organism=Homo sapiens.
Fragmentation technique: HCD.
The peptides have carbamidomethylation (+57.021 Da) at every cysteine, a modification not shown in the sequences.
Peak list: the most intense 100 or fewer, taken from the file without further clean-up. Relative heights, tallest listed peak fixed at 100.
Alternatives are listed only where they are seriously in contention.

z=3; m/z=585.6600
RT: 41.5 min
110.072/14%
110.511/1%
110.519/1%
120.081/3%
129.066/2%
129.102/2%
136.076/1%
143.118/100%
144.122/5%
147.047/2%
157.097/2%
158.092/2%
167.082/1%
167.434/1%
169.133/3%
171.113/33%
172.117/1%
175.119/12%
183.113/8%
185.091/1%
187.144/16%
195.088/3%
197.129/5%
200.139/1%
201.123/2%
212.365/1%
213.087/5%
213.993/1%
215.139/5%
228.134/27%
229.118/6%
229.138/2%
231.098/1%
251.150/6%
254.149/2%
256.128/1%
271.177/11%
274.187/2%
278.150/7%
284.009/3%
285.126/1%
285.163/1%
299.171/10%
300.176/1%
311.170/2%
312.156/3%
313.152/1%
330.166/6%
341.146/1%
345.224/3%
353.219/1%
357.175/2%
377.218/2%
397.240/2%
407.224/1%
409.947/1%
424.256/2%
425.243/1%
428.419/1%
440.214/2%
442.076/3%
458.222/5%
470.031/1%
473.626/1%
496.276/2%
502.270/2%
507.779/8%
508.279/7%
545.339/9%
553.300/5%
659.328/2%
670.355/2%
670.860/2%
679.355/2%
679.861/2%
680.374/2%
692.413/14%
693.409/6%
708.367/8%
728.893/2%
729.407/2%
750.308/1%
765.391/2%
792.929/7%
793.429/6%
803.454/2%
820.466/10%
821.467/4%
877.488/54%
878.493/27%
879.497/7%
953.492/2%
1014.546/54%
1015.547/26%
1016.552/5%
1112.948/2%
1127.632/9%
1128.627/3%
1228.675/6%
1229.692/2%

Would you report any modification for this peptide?
None to report.

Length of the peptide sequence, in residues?
17 amino acid residues.

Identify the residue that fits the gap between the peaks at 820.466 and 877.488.
The gap amounts to 57.022; the matching residue is glycine (G) at residue mass 57.021.

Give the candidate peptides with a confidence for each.
AVGAVETIHGQFSLAVR (prob. 0.90)

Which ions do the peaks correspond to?
110.072 (Imm-H), 120.081 (Imm-F), 129.066 (int GA), 129.102 (int VG-CO), 143.118 (a2), 144.122 (a2 iso1), 157.097 (int VG), 158.092 (y1-NH3), 171.113 (b2), 172.117 (b2 iso1), 175.119 (y1), 183.113 (int SL-H2O), 187.144 (int TI-CO), 195.088 (int HG), 197.129 (int TI-H2O), 200.139 (a3), 201.123 (int SL), 213.087 (int ET-H2O), 215.139 (int TI), 228.134 (b3), 229.118 (int VE), 229.138 (b3 iso1), 231.098 (int ET), 251.150 (int IH), 271.177 (a4), 274.187 (y2), 299.171 (b4), 300.176 (b4 iso1), 312.156 (int VET-H2O), 330.166 (int VET), 345.224 (y3), 357.175 (int GAVE), 507.779 (y9 2+), 508.279 (y9 2+ iso1), 545.339 (y5), 670.355 (y12-H2O 2+), 670.860 (y12-H2O 2+ iso1), 692.413 (y6), 728.893 (y13 2+), 792.929 (y15 2+), 793.429 (y15 2+ iso1), 820.466 (y7), 821.467 (y7 iso1), 877.488 (y8), 878.493 (y8 iso1), 879.497 (y8 iso2), 1014.546 (y9), 1015.547 (y9 iso1), 1016.552 (y9 iso2), 1127.632 (y10), 1128.627 (y10 iso1), 1228.675 (y11)